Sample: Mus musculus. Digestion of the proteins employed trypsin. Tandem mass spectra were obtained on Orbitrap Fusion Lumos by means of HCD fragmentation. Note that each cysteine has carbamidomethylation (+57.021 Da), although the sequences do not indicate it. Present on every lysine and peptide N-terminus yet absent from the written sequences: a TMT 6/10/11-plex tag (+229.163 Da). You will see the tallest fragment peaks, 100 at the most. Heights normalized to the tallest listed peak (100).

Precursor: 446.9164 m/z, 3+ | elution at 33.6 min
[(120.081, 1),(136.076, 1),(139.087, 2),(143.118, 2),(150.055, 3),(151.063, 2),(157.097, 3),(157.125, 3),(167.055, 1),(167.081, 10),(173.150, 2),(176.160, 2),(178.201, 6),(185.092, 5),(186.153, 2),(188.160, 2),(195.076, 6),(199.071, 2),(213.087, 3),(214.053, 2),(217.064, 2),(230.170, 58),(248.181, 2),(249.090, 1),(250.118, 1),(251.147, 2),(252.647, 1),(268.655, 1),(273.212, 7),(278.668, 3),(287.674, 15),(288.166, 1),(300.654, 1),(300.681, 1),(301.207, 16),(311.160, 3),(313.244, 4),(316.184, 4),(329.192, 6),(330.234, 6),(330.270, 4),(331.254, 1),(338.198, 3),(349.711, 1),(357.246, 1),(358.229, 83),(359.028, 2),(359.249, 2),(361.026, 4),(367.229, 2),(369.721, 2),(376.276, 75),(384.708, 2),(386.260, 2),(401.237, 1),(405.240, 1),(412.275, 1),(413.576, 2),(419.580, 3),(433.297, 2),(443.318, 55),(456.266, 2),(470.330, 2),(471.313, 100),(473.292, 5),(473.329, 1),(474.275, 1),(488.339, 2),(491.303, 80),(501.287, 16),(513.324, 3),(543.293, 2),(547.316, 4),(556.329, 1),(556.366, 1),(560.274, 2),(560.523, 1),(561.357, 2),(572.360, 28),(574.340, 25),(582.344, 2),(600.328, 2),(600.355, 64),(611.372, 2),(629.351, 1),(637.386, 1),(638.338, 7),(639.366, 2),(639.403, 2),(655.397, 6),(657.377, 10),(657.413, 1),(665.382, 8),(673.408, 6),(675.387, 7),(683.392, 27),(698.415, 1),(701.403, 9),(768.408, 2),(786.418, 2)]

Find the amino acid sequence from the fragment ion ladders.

Converting the precursor at m/z 446.9164 (3+) to neutral mass gives 1337.727 Da.

y series from the C-terminal end, starting value H2O + H+ (19.018):
y1 376.276: +357.258 = K(+229.16)
y2 491.303: +115.027 = D
y3 638.338: +147.035 = M(+15.99)
From the end of the y ladder to the whole peptide (MH+): 700.40 = a gap, not read here

b fragments, read from the N-terminus, starting with one proton (1.007):
b1 301.207: +300.200 = A with the terminal +229.16
b2 358.229: +57.022 = G
b3 471.313: +113.084 = L/I
b4 600.355: +129.042 = E
b5 701.403: +101.048 = T
Going from the last b ion to the whole peptide (MH+ minus water): 619.32 = a gap, not read here

Match = AGLETM(+15.99)DK, mass (calc.) = 1337.727 Da. Note that the steps do not separate L from I.

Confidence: secure
Peak labels: 230.170 (cleaved tag) | 249.090 (int. TM(+15.99)) | 273.212 (a(1)) | 301.207 (b(1)) | 311.160 (y(3)-NH3^2) | 330.234 (a(2)) | 358.229 (b(2)) | 359.249 (y(1)-NH3) | 376.276 (y(1)) | 443.318 (a(3)) | 471.313 (b(3)) | 473.292 (y(2)-H2O) | 474.275 (y(2)-NH3) | 491.303 (y(2)) | 572.360 (a(4)) | 574.340 (y(3)-CH4SO) | 582.344 (b(4)-H2O) | 600.355 (b(4)) | 638.338 (y(3)) | 673.408 (a(5)) | 675.387 (y(4)-CH4SO) | 683.392 (b(5)-H2O) | 701.403 (b(5))